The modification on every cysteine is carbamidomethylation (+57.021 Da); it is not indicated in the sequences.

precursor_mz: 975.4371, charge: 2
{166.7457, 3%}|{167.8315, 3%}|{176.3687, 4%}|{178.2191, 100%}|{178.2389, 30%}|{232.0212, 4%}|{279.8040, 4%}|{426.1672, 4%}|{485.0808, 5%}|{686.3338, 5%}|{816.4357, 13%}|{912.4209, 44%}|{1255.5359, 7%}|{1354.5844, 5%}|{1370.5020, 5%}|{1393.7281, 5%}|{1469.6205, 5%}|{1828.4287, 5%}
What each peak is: 426.17 internal FYD | 686.33 y6 | 912.42 y8 | 1255.54 y11 | 1354.58 y12 | 1469.62 y13
Candidate: GLFYDVNNDPEGGYYAR
ID confidence: 0.90
PTMs: none
Chemical formula: C88H120N22O29
Calculated mass: 1948.8592 Da
Error: +0.3 ppm
Cleavages seen: 5 of 16
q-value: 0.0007
From protein: Probable beta-1,4-xylosyltransferase IRX10 (IRX10, Q9FZJ1)
Location: 226-242
Neutral mass: 1948.860 Da

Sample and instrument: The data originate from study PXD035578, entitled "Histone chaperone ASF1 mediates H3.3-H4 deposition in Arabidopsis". Derived from Arabidopsis thaliana. Sample details: strain: Col-0; method: IP-MS, 140 min gradient, Orbitrap. The digest was prepared with trypsin. Peptides were fragmented with HCD.